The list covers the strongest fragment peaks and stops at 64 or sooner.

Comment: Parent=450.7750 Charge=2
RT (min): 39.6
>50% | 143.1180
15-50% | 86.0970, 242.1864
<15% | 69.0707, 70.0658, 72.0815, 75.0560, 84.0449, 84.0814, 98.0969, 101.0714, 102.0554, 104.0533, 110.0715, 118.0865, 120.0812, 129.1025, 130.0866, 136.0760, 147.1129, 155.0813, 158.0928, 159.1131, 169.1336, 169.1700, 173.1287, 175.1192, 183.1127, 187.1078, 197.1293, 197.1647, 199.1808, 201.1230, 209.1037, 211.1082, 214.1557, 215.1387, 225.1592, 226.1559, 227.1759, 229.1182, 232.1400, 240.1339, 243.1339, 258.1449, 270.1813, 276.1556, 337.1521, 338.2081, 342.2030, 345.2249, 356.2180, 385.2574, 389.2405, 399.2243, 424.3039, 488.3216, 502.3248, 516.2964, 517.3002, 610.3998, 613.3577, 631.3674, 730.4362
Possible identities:
1. [+57.0215]-IVEILEK (confidence 0.90)
PTMs: carbamidomethylation on the N-terminus | Elemental formula: C41H73N9O13 | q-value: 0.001 | Protein: Small ribosomal subunit protein uS17 (rpsQ, A0ABY6ID45) | Observed mass: 899.535 Da
Peak identities: immonium V = 72.08, immonium E-18 = 84.04, immonium K-17 = 84.08, immonium L/I = 86.10, immonium E = 102.06, y1-18 = 129.10, y1-17 = 130.09, a1 = 143.12, y1 = 147.11, int IL-28 = 199.18, int VE-28 = 201.12, int VE-18 = 211.11, int EI-28 = 215.14, int IL = 227.18, int VE = 229.12, a2 = 242.19, int EI = 243.13, y2-18 = 258.14, b2 = 270.18, y2 = 276.16, int EIL-18 = 338.21, int VEI = 342.20, int EIL = 356.22, y3 = 389.24, b3 = 399.22, y4 = 502.32, y5-18 = 613.36, y5 = 631.37, y6 = 730.44

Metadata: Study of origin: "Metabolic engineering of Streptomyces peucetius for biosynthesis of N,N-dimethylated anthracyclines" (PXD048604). Organism: Streptomyces peucetius subsp. caesius. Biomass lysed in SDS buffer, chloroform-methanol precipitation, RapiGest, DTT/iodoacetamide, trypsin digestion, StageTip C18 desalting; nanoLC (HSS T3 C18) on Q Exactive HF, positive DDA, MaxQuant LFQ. The digesting enzyme was trypsin. Acquired on Q Exactive HF with HCD.